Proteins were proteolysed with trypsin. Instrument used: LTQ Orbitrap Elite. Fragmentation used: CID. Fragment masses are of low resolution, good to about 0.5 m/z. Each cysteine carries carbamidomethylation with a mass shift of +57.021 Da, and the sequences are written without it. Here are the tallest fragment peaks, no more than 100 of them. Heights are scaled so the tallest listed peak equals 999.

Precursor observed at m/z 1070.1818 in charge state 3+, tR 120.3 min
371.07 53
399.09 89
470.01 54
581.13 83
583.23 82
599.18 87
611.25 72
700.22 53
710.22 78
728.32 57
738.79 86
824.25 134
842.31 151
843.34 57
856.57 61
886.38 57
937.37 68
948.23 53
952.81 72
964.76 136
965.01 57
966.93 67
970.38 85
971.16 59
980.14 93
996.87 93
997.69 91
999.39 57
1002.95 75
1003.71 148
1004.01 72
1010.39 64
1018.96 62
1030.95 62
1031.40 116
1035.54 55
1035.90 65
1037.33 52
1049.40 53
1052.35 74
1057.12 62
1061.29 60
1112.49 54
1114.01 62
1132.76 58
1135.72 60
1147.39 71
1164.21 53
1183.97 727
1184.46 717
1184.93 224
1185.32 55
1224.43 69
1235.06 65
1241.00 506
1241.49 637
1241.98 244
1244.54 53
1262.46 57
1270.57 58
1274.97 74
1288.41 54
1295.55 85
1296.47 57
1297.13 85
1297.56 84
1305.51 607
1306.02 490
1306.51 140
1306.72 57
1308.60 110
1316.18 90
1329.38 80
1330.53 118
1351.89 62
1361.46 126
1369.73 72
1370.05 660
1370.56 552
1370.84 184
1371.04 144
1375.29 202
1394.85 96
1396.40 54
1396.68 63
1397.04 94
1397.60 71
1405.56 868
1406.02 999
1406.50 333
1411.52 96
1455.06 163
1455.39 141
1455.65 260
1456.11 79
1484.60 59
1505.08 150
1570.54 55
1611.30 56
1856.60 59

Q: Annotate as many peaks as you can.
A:
399.09,b4
581.13,b6-H2O or y6-NH3
599.18,b6
710.22,b7-H2O
728.32,b7
738.79,y13++
824.25,y8
842.31,b8
843.34,b8 M+1
952.81,y17++
970.38,y26+++
1003.71,y27+++
1135.72,y20++
1183.97,y21++
1241.49,y22++
1297.13,b23-H2O++ or y23-NH3++
1305.51,y23++
1361.46,y24-NH3++ or y24-H2O++
1370.05,y24++
1375.29,b13
1397.04,y25-NH3++ or y25-H2O++
1406.02,y25++
1455.65,y26++
1505.08,y27++

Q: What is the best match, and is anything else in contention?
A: VTVVAEENPFSMAMLLSEECFILDHGAAK (confidence 99%)

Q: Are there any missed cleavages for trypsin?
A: The peptide contains none.

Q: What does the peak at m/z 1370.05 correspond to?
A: m/z 1370.05 corresponds to y24++, i.e. the last 24 residues (EENPFSMAMLLSEECFILDHGAAK), charge 2+.

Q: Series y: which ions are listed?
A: y8, y13, y17, y20, y21, y22, y23, y24, y25, y26 and y27.

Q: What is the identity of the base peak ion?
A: mz=1406.02; ion=y25++; description=the last 25 residues (AEENPFSMAMLLSEECFILDHGAAK), charge 2+